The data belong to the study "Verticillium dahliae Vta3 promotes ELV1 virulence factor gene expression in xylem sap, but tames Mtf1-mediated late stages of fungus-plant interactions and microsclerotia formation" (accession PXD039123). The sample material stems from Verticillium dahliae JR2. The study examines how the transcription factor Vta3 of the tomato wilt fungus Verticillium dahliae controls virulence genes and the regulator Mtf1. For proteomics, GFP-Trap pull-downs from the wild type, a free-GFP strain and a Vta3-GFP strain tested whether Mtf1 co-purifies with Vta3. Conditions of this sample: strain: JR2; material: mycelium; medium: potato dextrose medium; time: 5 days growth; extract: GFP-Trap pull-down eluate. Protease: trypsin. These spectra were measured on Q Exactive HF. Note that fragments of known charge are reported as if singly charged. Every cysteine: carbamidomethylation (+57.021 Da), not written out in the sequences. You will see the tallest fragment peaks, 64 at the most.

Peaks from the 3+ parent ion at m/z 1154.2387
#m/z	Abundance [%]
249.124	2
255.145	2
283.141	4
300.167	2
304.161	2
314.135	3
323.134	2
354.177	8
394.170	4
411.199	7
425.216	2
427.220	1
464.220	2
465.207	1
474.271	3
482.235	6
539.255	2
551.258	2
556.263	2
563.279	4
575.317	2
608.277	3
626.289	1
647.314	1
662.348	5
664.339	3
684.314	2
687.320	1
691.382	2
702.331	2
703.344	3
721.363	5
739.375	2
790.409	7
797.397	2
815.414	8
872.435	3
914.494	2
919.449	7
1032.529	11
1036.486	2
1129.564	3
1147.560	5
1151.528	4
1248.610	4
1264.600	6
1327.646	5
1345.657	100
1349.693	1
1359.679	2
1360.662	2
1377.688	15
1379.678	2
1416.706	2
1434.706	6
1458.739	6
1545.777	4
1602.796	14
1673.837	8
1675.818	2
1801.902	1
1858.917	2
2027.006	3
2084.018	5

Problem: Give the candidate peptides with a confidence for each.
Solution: TFSQVKTEDDLIGPGAQAGSIPTDLEQSTGLER, confident

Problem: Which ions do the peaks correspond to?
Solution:
b2: 249.124
int. GPGA: 283.141
y2: 304.161
int. PTD: 314.135
int. PGAQ: 354.177
int. PGAQA: 425.216
int. IPTD: 427.220
b4: 464.220
y4: 474.271
int. PGAQAG: 482.235
int. PTDLE: 556.263
b5: 563.279
y5: 575.317
y6: 662.348
y12-18^2+: 664.339
b6: 691.382
y13-17^2+: 721.363
y7: 790.409
y8: 919.449
y9: 1032.529
b9: 1036.486
y10-18: 1129.564
y10: 1147.560
b10: 1151.528
y11: 1248.610
b11: 1264.600
y12-18: 1327.646
y12: 1345.657
a12: 1349.693
b12-18: 1359.679
b12-17: 1360.662
b12: 1377.688
b13-18: 1416.706
b13: 1434.706
y13: 1458.739
y14: 1545.777
y15: 1602.796
y16: 1673.837
y17: 1801.902
b18: 1858.917
y20: 2027.006
y21: 2084.018

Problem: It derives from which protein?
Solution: Cytochrome c oxidase subunit 4, mitochondrial (BJF96_g7394, A0A2J8BXA2), residues 51 to 83.

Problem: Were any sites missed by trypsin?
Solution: 1 altogether: after K6.

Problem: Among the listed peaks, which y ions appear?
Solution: y2, y4, y5, y6, y7, y8, y9, y10, y11, y12, y13, y14, y15, y16, y17, y20 and y21.